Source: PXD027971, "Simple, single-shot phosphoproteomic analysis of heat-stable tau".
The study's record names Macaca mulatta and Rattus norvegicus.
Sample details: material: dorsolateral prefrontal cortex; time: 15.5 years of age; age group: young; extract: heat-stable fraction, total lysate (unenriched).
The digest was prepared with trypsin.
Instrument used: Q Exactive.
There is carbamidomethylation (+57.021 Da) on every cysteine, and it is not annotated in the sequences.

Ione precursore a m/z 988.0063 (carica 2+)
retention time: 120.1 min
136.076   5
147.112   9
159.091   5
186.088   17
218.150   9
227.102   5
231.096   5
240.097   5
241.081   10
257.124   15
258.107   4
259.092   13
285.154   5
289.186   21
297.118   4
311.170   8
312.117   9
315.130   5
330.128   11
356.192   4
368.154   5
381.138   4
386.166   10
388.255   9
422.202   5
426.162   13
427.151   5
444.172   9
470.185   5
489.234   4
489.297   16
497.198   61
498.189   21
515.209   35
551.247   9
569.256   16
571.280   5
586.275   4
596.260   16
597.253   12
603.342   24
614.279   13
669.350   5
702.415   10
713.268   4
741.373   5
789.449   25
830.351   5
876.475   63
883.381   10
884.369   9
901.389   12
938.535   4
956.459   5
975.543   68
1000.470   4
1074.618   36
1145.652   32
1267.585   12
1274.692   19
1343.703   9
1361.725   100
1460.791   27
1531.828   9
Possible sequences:
1. EQ[Deamidated]ANAVSEAVVSSVNTVAAK | fairly confident
Precursor mass error: +3.8 ppm; Matched intensity: 83%; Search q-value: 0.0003
Fragment ions:
147.112	y1+
218.150	y2+
289.186	y3+
388.255	y4+
489.297	y5+
603.342	y6+
702.415	y7+
789.449	y8+
876.475	y9+
975.543	y10+
1074.618	y11+
1145.652	y12+
1274.692	y13+
1361.725	y14+
1460.791	y15+
1531.828	y16+
259.092	b2+
330.128	b3+
444.172	b4+
515.209	b5+
614.279	b6+
830.351	b8+
901.389	b9+
1343.703	y14-H2O+
241.081	b2-H2O+
312.117	b3-H2O+
426.162	b4-H2O+
497.198	b5-H2O+
596.260	b6-H2O+
597.253	b6-NH3+
883.381	b9-H2O+
884.369	b9-NH3+
231.096	a2+
186.088	internal AN
257.124	internal ANA
285.154	internal NAV
315.130	internal Q[Deamidated]AN
356.192	internal ANAV
386.166	internal Q[Deamidated]ANA